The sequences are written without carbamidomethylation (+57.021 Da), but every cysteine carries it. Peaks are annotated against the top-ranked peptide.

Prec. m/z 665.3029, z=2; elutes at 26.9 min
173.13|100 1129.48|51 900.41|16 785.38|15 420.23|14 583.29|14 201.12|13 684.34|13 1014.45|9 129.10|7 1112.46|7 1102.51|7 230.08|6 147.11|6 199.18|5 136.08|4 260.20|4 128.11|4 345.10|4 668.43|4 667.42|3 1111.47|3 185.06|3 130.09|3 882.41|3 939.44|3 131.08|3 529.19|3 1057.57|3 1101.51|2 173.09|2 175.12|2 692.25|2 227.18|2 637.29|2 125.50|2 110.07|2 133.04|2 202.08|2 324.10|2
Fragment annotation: 129.10 y1-H2O, 130.09 y1-NH3, 133.04 imm C(cam), 136.08 imm Y, 147.11 y1, 173.13 a2, 201.12 b2, 202.08 internal N[+0.9840]N-CO, 230.08 internal N[+0.9840]N, 260.20 y2, 324.10 internal YC, 345.10 internal N[+0.9840]ND, 420.23 y3, 583.29 y4, 684.34 y5, 785.38 y6, 882.41 y7-H2O, 900.41 y7, 1014.45 y8, 1111.47 y9-H2O, 1112.46 y9-NH3, 1129.48 y9
Potential peptides:
#1 SIN[+0.9840]NDTTYCIK | confident, 98%
Elemental formula: C55H88N14O22S; Calculated monoisotopic mass: 1328.5918 Da; Bond coverage: 9 of 10; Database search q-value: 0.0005; From protein: Endoribonuclease LACTB2 (LACTB2, Q53H82); Precursor neutral mass: 1328.591 Da

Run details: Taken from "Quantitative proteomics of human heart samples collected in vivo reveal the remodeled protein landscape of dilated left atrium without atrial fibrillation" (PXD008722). The biological source of the sample is Homo sapiens. Recorded for this sample: material: right atrium biopsy; clinical group: mitral valve regurgitation; fraction: 4. Protease for the digest: trypsin. Note that the data were acquired on Q Exactive with HCD fragmentation.